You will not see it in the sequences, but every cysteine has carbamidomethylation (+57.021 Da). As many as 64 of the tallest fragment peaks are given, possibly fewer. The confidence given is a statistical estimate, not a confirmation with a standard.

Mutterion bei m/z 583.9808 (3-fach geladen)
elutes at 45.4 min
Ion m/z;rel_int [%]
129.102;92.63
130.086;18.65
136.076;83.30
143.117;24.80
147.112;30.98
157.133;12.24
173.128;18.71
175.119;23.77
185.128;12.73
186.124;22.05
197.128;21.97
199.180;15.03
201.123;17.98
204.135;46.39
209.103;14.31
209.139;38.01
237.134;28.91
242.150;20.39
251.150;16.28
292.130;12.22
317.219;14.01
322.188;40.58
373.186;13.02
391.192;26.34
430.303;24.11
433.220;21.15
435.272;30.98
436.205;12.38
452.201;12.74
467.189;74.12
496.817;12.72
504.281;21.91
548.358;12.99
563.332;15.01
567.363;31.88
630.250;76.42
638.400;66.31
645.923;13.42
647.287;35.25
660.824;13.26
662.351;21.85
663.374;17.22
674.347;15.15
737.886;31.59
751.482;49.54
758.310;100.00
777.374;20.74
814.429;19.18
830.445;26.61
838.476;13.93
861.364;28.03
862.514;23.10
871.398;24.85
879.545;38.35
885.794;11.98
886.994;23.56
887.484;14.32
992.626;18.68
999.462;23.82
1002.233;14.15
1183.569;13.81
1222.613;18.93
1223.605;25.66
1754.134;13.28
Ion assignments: 147.112 (y1 +K); 204.135 (y2 +G); 317.219 (y3 +L); 430.303 (y4 +L); 567.363 (y5 +H); 638.400 (y6 +A); 751.482 (y7 +I); 879.545 (y8 +Q); 992.626 (y9 +L); 496.817 (y9++); 237.134 (b2 +HV); 467.189 (b4 +DD); 630.250 (b5 +Y); 758.310 (b6 +Q); 871.398 (b7 +L); 436.205 (b7++); 999.462 (b8 +Q); 1183.569 (b10 +IA); 660.824 (b11++ +H); 129.102 (y1-H2O); 130.086 (y1-NH3); 186.124 (y2-H2O); 862.514 (y8-NH3); 209.139 (a2); 157.133 (IA-CO internal); 185.128 (IA internal); 209.103 (AH internal); 242.150 (QL internal); 251.150 (HL internal); 292.130 (YQ internal); 322.188 (IAH internal); 435.272 (IAHL internal); 136.076 (Imm-Y)
Sequences that fit:
1) HVDDYQLQIAHLLGK [0.99]
Molecular formula: C79H124N22O23; Precursor error: -0.2 ppm; Bonds covered: 12 of 14; Protein: ATP-dependent 6-phosphofructokinase (pfkA, B0MAK6); Position in protein: 315-329; Organism: Anaerostipes caccae; Observed mass: 1748.921 Da; Order not shown by the fragments: H1-V2

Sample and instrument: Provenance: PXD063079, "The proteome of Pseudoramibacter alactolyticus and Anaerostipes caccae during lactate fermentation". Species in the dataset: Anaerostipes caccae and Pseudoramibacter alactolyticus. Enzyme used for proteolysis: trypsin. The fragmentation method was HCD, and the measurements were made on Q Exactive.